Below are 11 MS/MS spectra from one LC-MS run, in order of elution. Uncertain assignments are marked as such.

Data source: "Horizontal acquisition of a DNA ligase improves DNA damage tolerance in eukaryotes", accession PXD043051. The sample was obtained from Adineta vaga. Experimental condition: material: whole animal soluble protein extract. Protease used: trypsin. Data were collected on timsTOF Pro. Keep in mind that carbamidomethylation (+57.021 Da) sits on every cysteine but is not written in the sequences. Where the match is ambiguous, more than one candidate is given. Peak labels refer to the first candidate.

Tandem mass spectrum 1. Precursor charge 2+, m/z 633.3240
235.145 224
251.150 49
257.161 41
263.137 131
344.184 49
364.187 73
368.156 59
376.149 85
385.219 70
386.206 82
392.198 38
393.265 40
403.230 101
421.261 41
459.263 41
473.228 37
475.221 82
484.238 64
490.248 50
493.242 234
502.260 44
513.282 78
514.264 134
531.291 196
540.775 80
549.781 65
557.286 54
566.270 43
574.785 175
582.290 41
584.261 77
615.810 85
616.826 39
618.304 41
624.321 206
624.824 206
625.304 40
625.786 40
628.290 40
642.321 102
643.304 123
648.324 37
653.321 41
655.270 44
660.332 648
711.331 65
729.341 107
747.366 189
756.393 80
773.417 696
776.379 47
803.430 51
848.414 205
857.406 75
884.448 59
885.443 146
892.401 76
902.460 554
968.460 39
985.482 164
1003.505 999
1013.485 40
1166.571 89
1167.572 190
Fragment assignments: 403.230 y3 | 531.291 y4 | 660.332 y5 | 773.417 y6 | 902.460 y7 | 1003.505 y8 | 502.260 y8²⁺ | 1166.571 y9 | 263.137 b2 | 364.187 b3 | 257.161 y2-H2O | 385.219 y3-H2O | 386.206 y3-NH3 | 513.282 y4-H2O | 514.264 y4-NH3 | 642.321 y5-H2O | 643.304 y5-NH3 | 756.393 y6-NH3 | 884.448 y7-H2O | 574.785 y9-H2O²⁺ | 475.221 b4-H2O | 235.145 a2 | 624.321 precursor-H2O²⁺ | 344.184 int TEL | 473.228 int TELE | 624.824 precursor-H2O²⁺ 13C
Proposed sequence: VYTELEQQQK - 0.99
Molecular formula: C55H88N14O20 | Error: +2.8 ppm | Stretches of unproven order: Q8-K10

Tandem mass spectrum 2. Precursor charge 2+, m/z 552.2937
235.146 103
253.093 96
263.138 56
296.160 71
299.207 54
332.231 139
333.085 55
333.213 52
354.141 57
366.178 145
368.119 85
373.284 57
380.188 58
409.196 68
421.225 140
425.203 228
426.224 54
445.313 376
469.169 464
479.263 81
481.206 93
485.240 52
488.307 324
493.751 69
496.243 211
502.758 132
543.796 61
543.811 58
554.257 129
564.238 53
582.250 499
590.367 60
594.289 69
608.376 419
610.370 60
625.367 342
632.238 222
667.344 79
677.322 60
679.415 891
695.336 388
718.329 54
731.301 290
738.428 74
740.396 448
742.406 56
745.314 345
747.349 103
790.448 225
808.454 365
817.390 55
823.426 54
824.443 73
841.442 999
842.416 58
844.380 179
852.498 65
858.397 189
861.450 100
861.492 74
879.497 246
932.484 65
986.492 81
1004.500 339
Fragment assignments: 373.284 y3 | 488.307 y4 | 625.367 y5 | 740.396 y6 | 841.442 y7 | 421.225 y7²⁺ | 1004.500 y8 | 502.758 y8²⁺ | 263.138 b2 | 731.301 b6 | 844.380 b7 | 823.426 y7-H2O | 986.492 y8-H2O | 493.751 y8-H2O²⁺ | 235.146 a2 | 354.141 int TDH | 366.178 int HDL | 368.119 int DHD | 469.169 int TDHD | 479.263 int HDLI | 481.206 int DHDL
Proposed sequence: VYTDHDLIK - 0.99
Molecular formula: C50H78N12O16 | Error: +6.3 ppm | Stretches of unproven order: I8-K9

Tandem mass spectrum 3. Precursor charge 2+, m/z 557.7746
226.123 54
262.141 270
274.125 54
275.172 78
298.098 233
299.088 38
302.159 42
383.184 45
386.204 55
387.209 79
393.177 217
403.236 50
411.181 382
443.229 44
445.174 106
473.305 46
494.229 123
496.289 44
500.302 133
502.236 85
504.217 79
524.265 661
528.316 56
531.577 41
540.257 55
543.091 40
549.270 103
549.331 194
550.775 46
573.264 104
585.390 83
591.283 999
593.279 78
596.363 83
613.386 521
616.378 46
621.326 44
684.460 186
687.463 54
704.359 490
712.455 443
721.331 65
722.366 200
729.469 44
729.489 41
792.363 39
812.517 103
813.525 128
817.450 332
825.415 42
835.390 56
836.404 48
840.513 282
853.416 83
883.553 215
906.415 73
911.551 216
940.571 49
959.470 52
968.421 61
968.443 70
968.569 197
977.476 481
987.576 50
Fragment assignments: 262.141 y2 | 393.177 y3 | 494.229 y4 | 591.283 y5 | 704.359 y6 | 817.450 y7 | 977.476 y8 | 298.098 b2 | 411.181 b3 | 524.265 b4 | 621.326 b5 | 722.366 b6 | 853.416 b7 | 968.443 b8 | 573.264 y5-H2O | 959.470 y8-H2O | 302.159 b5-H2O²⁺ | 835.390 b7-H2O | 383.184 a3 | 825.415 a7 | 274.125 int CI | 387.209 int CIL | 445.174 int PTMD
Proposed sequence: HCILPTMDK - 0.99
Molecular formula: C47H79N13O14S2 | Error: +3.2 ppm | Stretches of unproven order: none
Further peaks fit a co-eluting peptide: RVMLLVQAGK (2+), giving 275.172 y3 | 500.302 b4 | 613.386 b5 | 712.455 b6 | 840.513 b7 | 911.551 b8 | 968.569 b9

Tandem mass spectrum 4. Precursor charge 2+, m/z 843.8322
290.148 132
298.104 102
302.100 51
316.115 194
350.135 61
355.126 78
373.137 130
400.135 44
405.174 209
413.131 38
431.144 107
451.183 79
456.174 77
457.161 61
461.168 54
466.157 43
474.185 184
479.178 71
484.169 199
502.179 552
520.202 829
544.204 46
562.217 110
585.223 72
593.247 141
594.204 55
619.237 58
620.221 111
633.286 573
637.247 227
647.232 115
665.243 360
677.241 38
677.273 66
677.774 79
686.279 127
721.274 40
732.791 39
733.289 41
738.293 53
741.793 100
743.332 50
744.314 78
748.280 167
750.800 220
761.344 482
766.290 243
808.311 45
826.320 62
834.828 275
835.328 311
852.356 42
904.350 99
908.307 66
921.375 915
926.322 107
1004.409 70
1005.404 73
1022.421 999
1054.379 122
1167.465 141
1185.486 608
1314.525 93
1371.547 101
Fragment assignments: 290.148 y2 | 405.174 y3 | 520.202 y4 | 633.286 y5 | 761.344 y6 | 921.375 y7 | 1022.421 y8 | 1185.486 y9 | 593.247 y9²⁺ | 1314.525 y10 | 1371.547 y11 | 686.279 y11²⁺ | 750.800 y12²⁺ | 808.311 y13²⁺ | 316.115 b3 | 373.137 b4 | 502.179 b5 | 665.243 b6 | 766.290 b7 | 926.322 b8 | 1054.379 b9 | 1167.465 b10 | 743.332 y6-H2O | 744.314 y6-NH3 | 904.350 y7-NH3 | 1004.409 y8-H2O | 1005.404 y8-NH3 | 677.273 y11-H2O²⁺ | 741.793 y12-H2O²⁺ | 298.104 b3-H2O | 355.126 b4-H2O | 484.169 b5-H2O | 647.232 b6-H2O | 748.280 b7-H2O | 908.307 b8-H2O | 474.185 a5 | 637.247 a6 | 738.293 a7 | 834.828 precursor-H2O²⁺ | 302.100 int DEG | 350.135 int GEY | 431.144 int DEGE | 451.183 int GEYT | 479.178 int EGEY | 677.774 y11-H2O²⁺ 13C | 835.328 precursor-H2O²⁺ 13C
Proposed sequence: ADEGEYTCQIDDDR - 0.99
Molecular formula: C66H99N19O31S | Error: +1.4 ppm | Stretches of unproven order: D13-R14

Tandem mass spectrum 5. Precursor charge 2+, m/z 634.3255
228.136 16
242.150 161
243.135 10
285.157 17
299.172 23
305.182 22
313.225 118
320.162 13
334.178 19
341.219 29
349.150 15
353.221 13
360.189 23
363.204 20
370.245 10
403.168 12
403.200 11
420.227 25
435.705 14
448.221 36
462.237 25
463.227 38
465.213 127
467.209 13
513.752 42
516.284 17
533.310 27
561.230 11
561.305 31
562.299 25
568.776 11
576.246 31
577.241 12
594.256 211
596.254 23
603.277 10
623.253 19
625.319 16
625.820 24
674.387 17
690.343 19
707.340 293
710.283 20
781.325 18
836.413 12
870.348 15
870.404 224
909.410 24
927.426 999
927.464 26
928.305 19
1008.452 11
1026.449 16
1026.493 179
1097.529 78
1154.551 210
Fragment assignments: 305.182 y3 | 465.213 y4 | 594.256 y5 | 707.340 y6 | 870.404 y7 | 435.705 y7²⁺ | 927.426 y8 | 1026.493 y9 | 513.752 y9²⁺ | 1097.529 y10 | 1154.551 y11 | 242.150 b3 | 341.219 b4 | 561.305 b6 | 674.387 b7 | 576.246 y5-H2O | 909.410 y8-H2O | 568.776 y11-H2O²⁺ | 313.225 a4 | 533.310 a6 | 625.319 precursor-H2O²⁺ | 228.136 int GAV | 243.135 int LE | 285.157 int GAVG | 320.162 int VGY | 334.178 int GYL | 403.168 int LEC | 625.820 precursor-H2O²⁺ 13C
Proposed sequence: IGAVGYLECSAK - 0.99
Molecular formula: C55H90N14O18S | Error: +6.8 ppm | Stretches of unproven order: S10-K12

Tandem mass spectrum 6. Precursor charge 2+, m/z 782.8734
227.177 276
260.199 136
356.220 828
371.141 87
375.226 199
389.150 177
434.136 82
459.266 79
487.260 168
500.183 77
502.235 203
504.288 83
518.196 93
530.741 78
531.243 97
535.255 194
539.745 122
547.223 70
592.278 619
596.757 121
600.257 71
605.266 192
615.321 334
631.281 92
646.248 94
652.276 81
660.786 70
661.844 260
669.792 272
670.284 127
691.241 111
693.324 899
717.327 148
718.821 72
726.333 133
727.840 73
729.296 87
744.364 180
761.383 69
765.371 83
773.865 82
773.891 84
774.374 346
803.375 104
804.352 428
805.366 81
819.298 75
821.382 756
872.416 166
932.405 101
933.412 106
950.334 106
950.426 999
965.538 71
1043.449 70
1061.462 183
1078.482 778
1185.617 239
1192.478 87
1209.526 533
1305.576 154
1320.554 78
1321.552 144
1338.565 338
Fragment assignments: 260.199 y2 | 375.226 y3 | 535.255 y4 | 592.278 y5 | 693.324 y6 | 821.382 y7 | 950.426 y8 | 1078.482 y9 | 539.745 y9²⁺ | 1209.526 y10 | 605.266 y10²⁺ | 1338.565 y11 | 669.792 y11²⁺ | 726.333 y12²⁺ | 227.177 b2 | 356.220 b3 | 487.260 b4 | 615.321 b5 | 744.364 b6 | 872.416 b7 | 803.375 y7-H2O | 804.352 y7-NH3 | 932.405 y8-H2O | 933.412 y8-NH3 | 1061.462 y9-NH3 | 530.741 y9-H2O²⁺ | 1192.478 y10-NH3 | 596.757 y10-NH3²⁺ | 1320.554 y11-H2O | 1321.552 y11-NH3 | 660.786 y11-H2O²⁺ | 717.327 y12-H2O²⁺ | 459.266 a4 | 773.865 precursor-H2O²⁺ | 371.141 int EMQ-H2O | 389.150 int EMQ | 434.136 int TGCD | 502.235 int LEMQ | 518.196 int EMQE | 531.243 y9-H2O²⁺ 13C
Proposed sequence: LLEMQEQTGCDIK - 0.99
Molecular formula: C64H109N17O24S2 | Error: +3.2 ppm | Stretches of unproven order: I12-K13

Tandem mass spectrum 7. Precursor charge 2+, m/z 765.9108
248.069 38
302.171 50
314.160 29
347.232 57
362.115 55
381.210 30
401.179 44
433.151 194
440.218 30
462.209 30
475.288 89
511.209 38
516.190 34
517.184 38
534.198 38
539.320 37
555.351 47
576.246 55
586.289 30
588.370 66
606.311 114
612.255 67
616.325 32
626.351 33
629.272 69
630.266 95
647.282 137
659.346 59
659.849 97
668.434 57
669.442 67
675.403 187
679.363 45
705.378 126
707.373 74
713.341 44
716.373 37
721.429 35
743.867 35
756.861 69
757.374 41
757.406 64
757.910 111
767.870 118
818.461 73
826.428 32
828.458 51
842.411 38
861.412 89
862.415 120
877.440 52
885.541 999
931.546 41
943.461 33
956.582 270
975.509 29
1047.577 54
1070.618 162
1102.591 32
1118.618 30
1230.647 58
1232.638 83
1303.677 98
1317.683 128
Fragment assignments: 606.311 y6 | 705.378 y7 | 818.461 y8 | 931.546 y9 | 1232.638 y12 | 1303.677 y13 | 716.373 y14²⁺ | 713.341 b7 | 826.428 b8 | 707.373 y14-H2O²⁺
Proposed sequence: VQADADLLVGATTEK - 0.90
Molecular formula: C65H111N17O25 | Error: +8.7 ppm | Stretches of unproven order: D4-D6, G10-K15
Further peaks fit a co-eluting peptide: LEALKLPNTICEK (2+), giving 555.351 b5 | 668.434 b6 | 861.412 y7 | 1102.591 y9

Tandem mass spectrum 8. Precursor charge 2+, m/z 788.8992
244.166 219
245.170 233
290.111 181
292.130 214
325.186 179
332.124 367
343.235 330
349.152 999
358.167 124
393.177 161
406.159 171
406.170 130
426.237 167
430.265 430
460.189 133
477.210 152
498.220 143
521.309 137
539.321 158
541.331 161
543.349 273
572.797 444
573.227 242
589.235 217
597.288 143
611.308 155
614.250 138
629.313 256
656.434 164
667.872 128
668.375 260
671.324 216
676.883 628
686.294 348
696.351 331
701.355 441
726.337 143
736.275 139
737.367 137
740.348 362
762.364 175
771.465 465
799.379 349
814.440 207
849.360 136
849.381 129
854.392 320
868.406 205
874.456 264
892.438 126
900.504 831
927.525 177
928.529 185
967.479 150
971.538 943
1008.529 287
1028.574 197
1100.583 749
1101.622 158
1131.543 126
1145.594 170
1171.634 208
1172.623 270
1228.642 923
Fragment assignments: 244.166 y2 | 343.235 y3 | 430.265 y4 | 543.349 y5 | 656.434 y6 | 771.465 y7 | 900.504 y8 | 971.538 y9 | 1100.583 y10 | 1171.634 y11 | 1228.642 y12 | 696.351 y13²⁺ | 349.152 b3 | 406.170 b4 | 477.210 b5 | 332.124 b3-NH3 | 460.189 b5-NH3 | 292.130 int AYG
Proposed sequence: NAYGAEAEDLLSVPK - 0.99
Molecular formula: C69H109N17O25 | Error: +3.7 ppm | Stretches of unproven order: N1-A2, P14-K15

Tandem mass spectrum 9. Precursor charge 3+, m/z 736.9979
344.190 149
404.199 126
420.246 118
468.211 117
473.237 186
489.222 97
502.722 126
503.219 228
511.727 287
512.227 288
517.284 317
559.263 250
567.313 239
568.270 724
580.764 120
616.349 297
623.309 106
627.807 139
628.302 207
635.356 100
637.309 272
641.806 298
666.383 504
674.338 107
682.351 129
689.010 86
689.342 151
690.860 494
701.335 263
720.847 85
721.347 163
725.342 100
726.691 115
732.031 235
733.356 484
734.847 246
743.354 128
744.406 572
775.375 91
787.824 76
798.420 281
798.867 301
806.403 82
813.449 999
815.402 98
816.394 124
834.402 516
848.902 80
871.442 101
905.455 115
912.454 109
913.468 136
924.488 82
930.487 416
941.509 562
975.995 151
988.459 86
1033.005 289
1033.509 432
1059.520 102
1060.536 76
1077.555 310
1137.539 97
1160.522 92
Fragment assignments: 635.356 y5 | 798.420 y6 | 912.454 y7 | 1059.520 y8 | 787.824 b14²⁺
Proposed sequence: STNTKDDAEGMFNYDVFVR - 0.60

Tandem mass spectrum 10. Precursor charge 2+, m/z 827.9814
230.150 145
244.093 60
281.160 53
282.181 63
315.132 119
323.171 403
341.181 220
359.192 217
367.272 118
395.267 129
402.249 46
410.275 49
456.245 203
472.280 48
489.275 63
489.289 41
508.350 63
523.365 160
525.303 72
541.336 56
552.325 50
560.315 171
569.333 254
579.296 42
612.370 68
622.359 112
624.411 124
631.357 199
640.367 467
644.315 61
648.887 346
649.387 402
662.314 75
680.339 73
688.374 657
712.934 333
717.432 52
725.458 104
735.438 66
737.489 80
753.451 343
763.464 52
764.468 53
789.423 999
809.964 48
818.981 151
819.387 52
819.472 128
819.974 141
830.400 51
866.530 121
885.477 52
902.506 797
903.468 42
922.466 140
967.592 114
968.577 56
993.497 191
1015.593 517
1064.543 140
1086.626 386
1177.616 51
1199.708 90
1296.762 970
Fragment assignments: 402.249 y4 | 489.275 y5 | 560.315 y6 | 631.357 y7 | 688.374 y8 | 789.423 y9 | 902.506 y10 | 1015.593 y11 | 1086.626 y12 | 1199.708 y13 | 1296.762 y14 | 648.887 y14²⁺ | 712.934 y15²⁺ | 763.464 y16²⁺ | 359.192 b3 | 456.245 b4 | 569.333 b5 | 640.367 b6 | 753.451 b7 | 866.530 b8 | 967.592 b9 | 885.477 y10-NH3 | 341.181 b3-H2O | 622.359 b6-H2O | 735.438 b7-H2O | 541.336 a5 | 612.370 a6 | 725.458 a7 | 818.981 precursor-H2O²⁺ | 819.472 precursor-NH3²⁺ | 230.150 int TK | 282.181 int PLA | 395.267 int PLAI | 410.275 int KPLA | 508.350 int PLAII | 649.387 y14²⁺ 13C | 819.974 precursor-NH3²⁺ 13C
Proposed sequence: [Acetyl]-STKPLAIITGAASGIGR - 0.99
Molecular formula: C72H127N21O23 | Error: +4.2 ppm | Stretches of unproven order: G14-R17

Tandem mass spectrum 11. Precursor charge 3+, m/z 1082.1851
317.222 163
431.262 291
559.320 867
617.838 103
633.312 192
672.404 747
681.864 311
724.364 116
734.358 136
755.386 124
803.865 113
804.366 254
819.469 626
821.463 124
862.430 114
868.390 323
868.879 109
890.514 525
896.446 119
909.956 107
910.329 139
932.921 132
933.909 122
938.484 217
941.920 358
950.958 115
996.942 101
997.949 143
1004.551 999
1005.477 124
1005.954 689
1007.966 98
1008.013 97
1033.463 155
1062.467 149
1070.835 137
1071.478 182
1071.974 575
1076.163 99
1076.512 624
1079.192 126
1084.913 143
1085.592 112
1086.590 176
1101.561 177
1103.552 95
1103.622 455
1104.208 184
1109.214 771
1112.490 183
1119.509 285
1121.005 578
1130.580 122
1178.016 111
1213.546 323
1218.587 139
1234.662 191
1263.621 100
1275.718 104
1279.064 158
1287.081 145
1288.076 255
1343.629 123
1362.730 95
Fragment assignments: 317.222 y3 | 431.262 y4 | 559.320 y5 | 672.404 y6 | 819.469 y7 | 890.514 y8 | 1004.551 y9 | 1103.622 y10 | 1234.662 y11 | 617.838 y11²⁺ | 1362.730 y12 | 681.864 y12²⁺ | 724.364 b7 | 938.484 b9 | 1101.561 b10 | 803.865 b15²⁺ | 868.390 b16²⁺ | 941.920 b17²⁺ | 1005.954 b18²⁺ | 1071.478 b19²⁺ | 1121.005 b20²⁺ | 1178.016 b21²⁺ | 1213.546 b22²⁺ | 1287.081 b23²⁺ | 1343.629 b24²⁺ | 1086.590 y10-NH3 | 932.921 b17-H2O²⁺ | 996.942 b18-H2O²⁺ | 1062.467 b19-H2O²⁺ | 1112.490 b20-NH3²⁺ | 1076.512 precursor-NH3³⁺
Proposed sequence: ETSIHGVTLYSSSEDEFQMVNAFLQNGLK - 0.99
Molecular formula: C142H218N36O49S | Error: -1.8 ppm | Source protein: Enoyl reductase (ER) domain-containing protein (XAT740_LOCUS21320, A0A814TD68) | Position in protein: 262-290 | Stretches of unproven order: E1-V7, T8-L9, S11-D15, G27-K29